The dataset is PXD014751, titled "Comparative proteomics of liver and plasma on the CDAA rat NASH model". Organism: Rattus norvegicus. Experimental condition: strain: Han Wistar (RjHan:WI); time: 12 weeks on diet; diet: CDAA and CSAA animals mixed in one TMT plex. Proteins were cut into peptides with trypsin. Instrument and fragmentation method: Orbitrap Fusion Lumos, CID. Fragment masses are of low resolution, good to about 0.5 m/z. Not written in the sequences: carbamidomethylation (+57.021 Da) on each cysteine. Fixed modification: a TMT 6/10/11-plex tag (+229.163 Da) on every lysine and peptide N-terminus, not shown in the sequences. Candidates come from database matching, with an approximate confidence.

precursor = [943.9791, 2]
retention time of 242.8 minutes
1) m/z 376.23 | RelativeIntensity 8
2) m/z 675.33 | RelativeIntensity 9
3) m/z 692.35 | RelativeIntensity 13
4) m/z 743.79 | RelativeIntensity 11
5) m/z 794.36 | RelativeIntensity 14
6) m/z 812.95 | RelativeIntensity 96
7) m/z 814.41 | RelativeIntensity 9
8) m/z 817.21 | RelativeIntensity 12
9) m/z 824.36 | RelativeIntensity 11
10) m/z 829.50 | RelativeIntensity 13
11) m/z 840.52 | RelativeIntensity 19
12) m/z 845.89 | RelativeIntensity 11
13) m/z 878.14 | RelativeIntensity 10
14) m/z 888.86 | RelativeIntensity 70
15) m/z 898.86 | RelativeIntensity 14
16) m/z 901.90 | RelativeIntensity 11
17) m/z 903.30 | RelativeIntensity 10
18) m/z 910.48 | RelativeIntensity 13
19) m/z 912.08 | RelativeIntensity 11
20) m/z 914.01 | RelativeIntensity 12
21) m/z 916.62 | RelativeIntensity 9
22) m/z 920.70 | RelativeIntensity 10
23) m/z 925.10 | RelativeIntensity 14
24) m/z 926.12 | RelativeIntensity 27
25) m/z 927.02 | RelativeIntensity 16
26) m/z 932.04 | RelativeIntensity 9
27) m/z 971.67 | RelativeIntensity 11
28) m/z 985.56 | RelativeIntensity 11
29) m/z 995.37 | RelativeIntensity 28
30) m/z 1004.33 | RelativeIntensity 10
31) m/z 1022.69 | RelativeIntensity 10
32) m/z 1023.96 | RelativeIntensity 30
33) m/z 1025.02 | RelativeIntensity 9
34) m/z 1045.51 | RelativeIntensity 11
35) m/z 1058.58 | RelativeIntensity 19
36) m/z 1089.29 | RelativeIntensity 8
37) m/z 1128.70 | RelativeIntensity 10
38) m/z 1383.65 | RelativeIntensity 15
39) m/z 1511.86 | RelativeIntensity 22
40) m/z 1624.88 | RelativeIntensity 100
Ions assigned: 376.23: y3; 814.41: b5; 829.50: y7; 1058.58: b7; 1383.65: b10; 1511.86: b11; 1624.88: b12
Matches:
#1 DVQLEEDPDLQLPF 0.85
#2 anything else 0.15
PTMs: only the fixed ones
Formula: C82[13C]4H132N17[15N]O29
Theoretical neutral mass: 1885.9512 Da
Error: -4.0 ppm
Backbone bonds with an ion: 5 of 13
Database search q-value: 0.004
Cleavage: one end was not made by the enzyme